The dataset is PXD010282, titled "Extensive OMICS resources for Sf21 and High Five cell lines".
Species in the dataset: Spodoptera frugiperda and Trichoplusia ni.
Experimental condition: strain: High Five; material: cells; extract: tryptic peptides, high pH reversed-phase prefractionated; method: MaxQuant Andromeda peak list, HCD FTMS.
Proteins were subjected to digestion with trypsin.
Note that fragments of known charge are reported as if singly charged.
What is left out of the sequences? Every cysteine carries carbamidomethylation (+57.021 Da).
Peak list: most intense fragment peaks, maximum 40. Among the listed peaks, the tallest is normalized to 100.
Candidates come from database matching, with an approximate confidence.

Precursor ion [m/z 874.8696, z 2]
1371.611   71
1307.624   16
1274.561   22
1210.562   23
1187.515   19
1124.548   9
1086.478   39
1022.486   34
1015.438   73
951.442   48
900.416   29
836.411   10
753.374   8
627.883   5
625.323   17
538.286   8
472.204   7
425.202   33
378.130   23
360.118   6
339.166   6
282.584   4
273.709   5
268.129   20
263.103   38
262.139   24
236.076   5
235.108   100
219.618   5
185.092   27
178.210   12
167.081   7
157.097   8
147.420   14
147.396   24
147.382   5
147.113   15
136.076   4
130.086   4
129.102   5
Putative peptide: DFDPSTAN[+0.9840]M[+15.9949]QSLYDK (very strong)
Modifications: deamidation on N8 and oxidation on M9 | Theoretical neutral mass: 1747.7247 Da | Error: -0.0 ppm | Explained intensity: 84% | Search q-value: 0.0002 | Organism: Trichoplusia ni | Observed mass: 1747.725 Da | Residues the ladder does not order: D1-F2
Assignments: y1+ 147.113; y2+ 262.139; y3+ 425.202; y4+ 538.286; y5+ 625.323; y6+ 753.374; y7+ 900.416; y8+ 1015.438; y9+ 1086.478; y10+ 1187.515; y11+ 1274.561; y12+ 1371.611; b2+ 263.103; b3+ 378.130; y1-H2O+ 129.102; y1-NH3+ 130.086; y7-CH4SO+ 836.411; y8-CH4SO+ 951.442; y9-CH4SO+ 1022.486; y11-CH4SO+ 1210.562; b3-H2O+ 360.118; a2+ 235.108; internal-PS-CO 157.097; internal-PS-H2O 167.081; internal-PS 185.092; internal-PSTAN[+0.9840] 472.204; imm Y 136.076